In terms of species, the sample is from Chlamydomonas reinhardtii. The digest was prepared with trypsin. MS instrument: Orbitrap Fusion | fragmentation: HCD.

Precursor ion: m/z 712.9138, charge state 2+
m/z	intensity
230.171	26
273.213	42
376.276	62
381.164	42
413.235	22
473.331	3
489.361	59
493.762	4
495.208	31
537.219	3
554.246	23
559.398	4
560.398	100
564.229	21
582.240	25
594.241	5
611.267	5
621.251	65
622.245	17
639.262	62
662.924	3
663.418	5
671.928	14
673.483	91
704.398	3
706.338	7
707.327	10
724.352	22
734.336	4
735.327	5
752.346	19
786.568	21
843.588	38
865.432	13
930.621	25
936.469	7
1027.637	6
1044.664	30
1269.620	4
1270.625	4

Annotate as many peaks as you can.
y1 +K(tmt) at 376.28; y2 +L at 489.36; y3 +A at 560.40; y4 +L at 673.48; y5 +L at 786.57; y6 +G at 843.59; y7 +S at 930.62; y8 +N at 1044.66; b1 +(tmt)-C(triox) at 381.16; b2 +N at 495.21; b3 +S at 582.24; b4 +G at 639.26; b5 +L at 752.35; b6 +L at 865.43; b7 +A at 936.47; y8-NH3 at 1027.64; b3-H2O at 564.23; b4-H2O at 621.25; b5-H2O at 734.34; a3 at 554.25; a4 at 611.27; a5 at 724.35; precursor-NH3++ at 704.40; whole tag at 230.17

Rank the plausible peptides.
(tmt)-C(triox)NSGLLALK(tmt)
Estimated confidence: fairly high, 90%
Other possibilities: none close